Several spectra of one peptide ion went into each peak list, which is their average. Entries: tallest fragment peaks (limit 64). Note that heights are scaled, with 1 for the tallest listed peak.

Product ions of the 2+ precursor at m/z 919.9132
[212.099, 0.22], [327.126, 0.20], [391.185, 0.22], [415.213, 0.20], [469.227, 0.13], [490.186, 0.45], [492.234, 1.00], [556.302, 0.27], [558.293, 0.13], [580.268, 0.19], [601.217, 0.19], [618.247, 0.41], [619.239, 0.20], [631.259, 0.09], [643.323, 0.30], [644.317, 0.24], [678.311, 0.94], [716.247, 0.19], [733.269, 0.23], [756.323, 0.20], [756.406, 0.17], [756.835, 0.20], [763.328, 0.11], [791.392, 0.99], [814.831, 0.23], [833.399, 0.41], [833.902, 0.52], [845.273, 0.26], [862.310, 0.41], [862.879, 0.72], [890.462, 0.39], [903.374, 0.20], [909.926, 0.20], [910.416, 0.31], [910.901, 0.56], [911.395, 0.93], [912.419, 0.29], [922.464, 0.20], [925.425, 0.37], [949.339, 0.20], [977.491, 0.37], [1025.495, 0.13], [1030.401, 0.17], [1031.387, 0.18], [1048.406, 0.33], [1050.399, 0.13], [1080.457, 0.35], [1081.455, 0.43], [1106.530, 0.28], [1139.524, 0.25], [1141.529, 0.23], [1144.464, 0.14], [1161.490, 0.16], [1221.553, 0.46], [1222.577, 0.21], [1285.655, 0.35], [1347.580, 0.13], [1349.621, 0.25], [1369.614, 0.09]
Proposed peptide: NPDYQDESVLWTESR, 99%
Modifications: none
Molecular formula: C79H115N21O30
Share of listed intensity explained: 61%
Bonds covered: 12 of 14
Order not shown by the fragments: E13-R15
Labelled peaks:
[212.099, 0.22] = b2+, [327.126, 0.20] = b3+, [391.185, 0.22] = y3+, [415.213, 0.20] = ?, [469.227, 0.13] = ?, [490.186, 0.45] = b4+, [492.234, 1.00] = y4+, [556.302, 0.27] = ?, [558.293, 0.13] = ?, [580.268, 0.19] = ?, [601.217, 0.19] = b5-NH3+, [618.247, 0.41] = b5+, [619.239, 0.20] = b5+ iso1, [631.259, 0.09] = ?, [643.323, 0.30] = ?, [644.317, 0.24] = ?, [678.311, 0.94] = y5+, [716.247, 0.19] = b6-NH3+, [733.269, 0.23] = b6+, [756.323, 0.20] = ?, [756.406, 0.17] = ?, [756.835, 0.20] = y12++, [763.328, 0.11] = ?, [791.392, 0.99] = y6+, [814.831, 0.23] = ?, [833.399, 0.41] = ?, [833.902, 0.52] = ?, [845.273, 0.26] = ?, [862.310, 0.41] = b7+, [862.879, 0.72] = y14++, [890.462, 0.39] = y7+, [903.374, 0.20] = ?, [909.926, 0.20] = ?, [910.416, 0.31] = ?, [910.901, 0.56] = parent-H2O++, [911.395, 0.93] = parent-NH3++, [912.419, 0.29] = ?, [922.464, 0.20] = ?, [925.425, 0.37] = ?, [949.339, 0.20] = b8+, [977.491, 0.37] = y8+, [1025.495, 0.13] = ?, [1030.401, 0.17] = b9-H2O+, [1031.387, 0.18] = b9-NH3+, [1048.406, 0.33] = b9+, [1050.399, 0.13] = ?, [1080.457, 0.35] = ?, [1081.455, 0.43] = ?, [1106.530, 0.28] = y9+, [1139.524, 0.25] = ?, [1141.529, 0.23] = ?, [1144.464, 0.14] = b10-NH3+, [1161.490, 0.16] = b10+, [1221.553, 0.46] = y10+, [1222.577, 0.21] = y10+ iso1, [1285.655, 0.35] = ?, [1347.580, 0.13] = ?, [1349.621, 0.25] = y11+, [1369.614, 0.09] = ?

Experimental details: The biological material was derived from Zea mays. Dissociation method: CID.